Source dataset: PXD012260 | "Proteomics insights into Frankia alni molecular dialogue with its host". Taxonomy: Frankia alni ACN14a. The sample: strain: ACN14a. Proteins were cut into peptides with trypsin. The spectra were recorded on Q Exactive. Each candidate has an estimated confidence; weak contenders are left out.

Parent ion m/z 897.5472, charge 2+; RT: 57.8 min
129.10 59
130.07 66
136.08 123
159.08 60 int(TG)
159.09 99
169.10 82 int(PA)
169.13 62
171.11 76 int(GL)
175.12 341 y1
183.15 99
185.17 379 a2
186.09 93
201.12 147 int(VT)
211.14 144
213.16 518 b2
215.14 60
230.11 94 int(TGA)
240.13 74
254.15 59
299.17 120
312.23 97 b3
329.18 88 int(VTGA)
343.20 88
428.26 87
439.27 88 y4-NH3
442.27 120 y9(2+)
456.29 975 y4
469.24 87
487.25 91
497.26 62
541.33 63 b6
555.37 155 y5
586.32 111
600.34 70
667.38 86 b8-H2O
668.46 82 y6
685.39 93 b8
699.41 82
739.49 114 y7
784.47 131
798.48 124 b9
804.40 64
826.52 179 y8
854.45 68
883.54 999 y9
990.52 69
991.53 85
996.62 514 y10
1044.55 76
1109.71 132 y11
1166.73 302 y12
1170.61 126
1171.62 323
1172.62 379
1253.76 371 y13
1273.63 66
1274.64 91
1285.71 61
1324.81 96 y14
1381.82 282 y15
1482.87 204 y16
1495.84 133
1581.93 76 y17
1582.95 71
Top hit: IVVTGASGLIGSALVPALR - 0.99
Modifications: none; Bonds covered: 15 of 18; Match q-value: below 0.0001; Protein match: NAD dependent epimerase/dehydratase family (FRAAL5153, Q0RFF2); Protein positions: 6-24; Measured neutral mass: 1793.080 Da; Order not fixed by the main ion series: I1-V2, P16-L18